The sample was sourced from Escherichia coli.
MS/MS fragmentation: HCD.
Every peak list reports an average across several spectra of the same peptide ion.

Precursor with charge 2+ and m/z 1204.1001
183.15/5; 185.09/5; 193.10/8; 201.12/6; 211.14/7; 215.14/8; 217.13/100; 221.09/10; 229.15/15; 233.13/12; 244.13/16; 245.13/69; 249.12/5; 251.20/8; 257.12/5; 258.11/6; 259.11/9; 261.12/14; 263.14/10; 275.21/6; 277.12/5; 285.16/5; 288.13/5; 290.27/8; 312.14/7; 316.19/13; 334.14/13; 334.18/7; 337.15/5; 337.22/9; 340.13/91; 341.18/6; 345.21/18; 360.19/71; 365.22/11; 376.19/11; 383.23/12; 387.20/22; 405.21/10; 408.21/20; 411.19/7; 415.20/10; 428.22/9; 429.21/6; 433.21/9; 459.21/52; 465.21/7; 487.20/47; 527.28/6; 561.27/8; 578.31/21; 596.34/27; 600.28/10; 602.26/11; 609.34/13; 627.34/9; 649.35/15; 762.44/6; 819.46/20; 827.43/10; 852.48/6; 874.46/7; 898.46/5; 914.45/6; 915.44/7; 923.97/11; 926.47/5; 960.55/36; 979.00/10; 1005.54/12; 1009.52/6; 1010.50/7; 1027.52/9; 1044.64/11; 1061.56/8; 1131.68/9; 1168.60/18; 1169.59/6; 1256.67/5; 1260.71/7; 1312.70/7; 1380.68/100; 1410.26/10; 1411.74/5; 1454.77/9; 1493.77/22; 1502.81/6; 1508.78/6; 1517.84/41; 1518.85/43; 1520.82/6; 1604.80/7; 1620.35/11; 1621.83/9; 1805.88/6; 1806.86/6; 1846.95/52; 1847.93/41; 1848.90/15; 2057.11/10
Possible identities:
* EFGVQPQQLPDYWGLAGISSSK - very high
Protein match: Flap endonuclease Xni (ygdG, P38506) | Residues the ladder does not order: E1-F2, P6-Q7, P10-D11, G17-I18, S19-K22
Peak assignments: 1380.68 y13; 1846.95 y17; 1847.93 y17 isotope; 1493.77 y14; 578.31 y6; 819.46 y9; 408.21 y4; 1168.60 y11; 649.35 y7; 1848.90 y17 2nd isotope; 334.14 b3; 1005.54 y10; 923.97 y17^2; 415.20 b4-H2O; 405.21 a4; 979.00 y18-H2O^2; 433.21 b4; 1621.83 y15; 1027.52 b9; 259.11 b2-H2O; 561.27 b5; 915.44 b8 isotope; 1010.50 b9-NH3; 1604.80 y15-NH3; 914.45 b8; 762.44 y8; 1169.59 y11 isotope; 1009.52 b9-H2O; 249.12 a2; 285.16 internal GVQ; 277.12 b2